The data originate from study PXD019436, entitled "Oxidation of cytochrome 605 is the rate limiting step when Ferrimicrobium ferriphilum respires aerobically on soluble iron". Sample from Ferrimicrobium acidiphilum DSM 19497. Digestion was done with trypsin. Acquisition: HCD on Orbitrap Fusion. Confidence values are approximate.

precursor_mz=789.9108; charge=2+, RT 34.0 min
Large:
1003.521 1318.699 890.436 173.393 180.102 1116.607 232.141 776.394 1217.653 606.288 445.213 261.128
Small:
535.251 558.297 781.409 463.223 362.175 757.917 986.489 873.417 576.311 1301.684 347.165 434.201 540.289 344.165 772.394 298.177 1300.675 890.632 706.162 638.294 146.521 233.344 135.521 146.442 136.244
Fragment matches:
- y2 +GR, 232.141
- y3 +N[Deamidated], 347.165
- y4 +S, 434.201
- y5 +T, 535.251
- y6 +A, 606.288
- y8 +GL, 776.394
- y9 +N, 890.436
- y10 +L, 1003.521
- y11 +L, 1116.607
- y12 +T, 1217.653
- y13 +T, 1318.699
- b2 +IM[Oxidation], 261.128
- b3 +T, 362.175
- b4 +T, 463.223
- b5 +L, 576.311
- y9-NH3, 873.417
- y10-NH3, 986.489
- y13-NH3, 1301.684
- b3-CH4SO, 298.177
- b3-H2O, 344.165
- b4-H2O, 445.213
- b5-H2O, 558.297
- p-CH4SO^2, 757.917
- p-NH3^2, 781.409
Putative peptide: IM[Oxidation]TTLLNGLATSN[Deamidated]GR
Estimated confidence: high, 99%
Chemical formula: C65H115N19O24S; Bond coverage: 11 of 14; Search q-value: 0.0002; Organism: Ferrimicrobium acidiphilum; Precursor neutral mass: 1577.807 Da; Stretches of unproven order: I1-M2, G8-L9, G14-R15